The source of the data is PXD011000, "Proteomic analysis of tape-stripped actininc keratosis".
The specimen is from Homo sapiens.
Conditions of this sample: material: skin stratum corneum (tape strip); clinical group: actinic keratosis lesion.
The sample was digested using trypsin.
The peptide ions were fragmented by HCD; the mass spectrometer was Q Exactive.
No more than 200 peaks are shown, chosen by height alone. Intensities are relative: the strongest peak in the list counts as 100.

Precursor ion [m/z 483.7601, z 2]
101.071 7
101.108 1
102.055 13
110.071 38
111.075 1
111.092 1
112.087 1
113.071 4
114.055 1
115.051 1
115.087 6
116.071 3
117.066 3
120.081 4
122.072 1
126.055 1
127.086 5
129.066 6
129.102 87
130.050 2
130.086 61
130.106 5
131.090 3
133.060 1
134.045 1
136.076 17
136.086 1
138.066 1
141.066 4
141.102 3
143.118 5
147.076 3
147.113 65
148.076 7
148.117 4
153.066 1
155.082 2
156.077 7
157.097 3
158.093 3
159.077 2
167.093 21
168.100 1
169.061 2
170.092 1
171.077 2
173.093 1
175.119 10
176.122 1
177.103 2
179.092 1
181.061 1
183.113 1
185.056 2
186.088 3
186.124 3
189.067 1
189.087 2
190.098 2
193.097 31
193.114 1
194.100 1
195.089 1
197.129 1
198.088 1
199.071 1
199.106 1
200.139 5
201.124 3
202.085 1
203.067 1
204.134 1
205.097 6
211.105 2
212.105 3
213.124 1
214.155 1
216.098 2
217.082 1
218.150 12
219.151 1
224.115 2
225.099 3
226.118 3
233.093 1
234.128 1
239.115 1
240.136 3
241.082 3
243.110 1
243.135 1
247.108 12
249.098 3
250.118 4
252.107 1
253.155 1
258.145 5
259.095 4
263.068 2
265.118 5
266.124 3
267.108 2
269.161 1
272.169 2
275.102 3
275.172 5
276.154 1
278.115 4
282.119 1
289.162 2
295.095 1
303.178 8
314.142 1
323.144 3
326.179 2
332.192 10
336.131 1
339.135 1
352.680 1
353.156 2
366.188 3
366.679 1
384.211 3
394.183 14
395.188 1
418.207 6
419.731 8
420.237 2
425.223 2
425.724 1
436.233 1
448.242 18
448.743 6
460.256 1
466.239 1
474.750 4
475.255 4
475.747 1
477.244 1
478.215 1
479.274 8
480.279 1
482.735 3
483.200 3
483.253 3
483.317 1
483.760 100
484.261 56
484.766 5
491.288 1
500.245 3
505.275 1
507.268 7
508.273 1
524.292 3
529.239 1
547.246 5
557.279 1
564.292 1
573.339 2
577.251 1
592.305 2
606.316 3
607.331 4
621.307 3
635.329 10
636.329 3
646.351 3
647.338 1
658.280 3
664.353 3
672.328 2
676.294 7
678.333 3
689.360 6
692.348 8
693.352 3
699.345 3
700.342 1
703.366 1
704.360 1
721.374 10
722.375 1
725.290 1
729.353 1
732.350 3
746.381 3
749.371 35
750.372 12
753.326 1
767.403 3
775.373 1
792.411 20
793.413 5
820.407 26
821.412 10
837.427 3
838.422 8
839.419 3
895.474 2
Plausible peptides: {"AGAH(+57.02)LQGGAK": "fairly confident"}
Molecular formula: C40H67N15O13
Calculated monoisotopic mass: 965.5043 Da
Precursor mass error: +1.4 ppm
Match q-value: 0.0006
Source protein: Glyceraldehyde-3-phosphate dehydrogenase (GAPDH, P04406)
Location: 108-117
Fragment assignments: a2+ at 101.07, imm(K) at 101.11, imm(H) at 110.07, imm(H) iso1 at 111.08, internal GG at 115.05, b2+ at 129.07, y1-H2O+ at 129.10, y1-NH3+ at 130.09, y1-H2O+ iso1 at 130.11, y1-NH3+ iso1 at 131.09, y1+ at 147.11, y1+ iso1 at 148.12, internal QG-CO at 158.09, internal QG at 186.09, y2-H2O+ at 200.14, y2-NH3+ at 201.12, y2+ at 218.15, y2+ iso1 at 219.15, internal QGG at 243.11, y3-NH3+ at 258.15, internal AH(+57.02) at 266.12, y3+ at 275.17, internal GAH(+57.02) at 323.14, y4+ at 332.19, a4+ at 366.19, b8-NH3++ at 366.68, y7++ at 384.21, b4+ at 394.18, b4+ iso1 at 395.19, y8++ at 419.73, y8++ iso1 at 420.24, internal H(+57.02)LQ at 436.23, y9++ at 448.24, y9++ iso1 at 448.74, y5+ at 460.26, p-H2O++ at 474.75, a5+ at 479.27, a5+ iso1 at 480.28, p++ at 483.76, p++ iso1 at 484.26, p++ iso2 at 484.77, b5+ at 507.27, b5+ iso1 at 508.27, y6+ at 573.34, a6+ at 607.33, b6+ at 635.33, b6+ iso1 at 636.33, a7+ at 664.35, b7+ at 692.35, b7+ iso1 at 693.35, a8+ at 721.37, a8+ iso1 at 722.38, b8-NH3+ at 732.35, b8+ at 749.37, b8+ iso1 at 750.37, a9+ at 792.41, a9+ iso1 at 793.41, b9+ at 820.41, b9+ iso1 at 821.41, y9+ at 895.47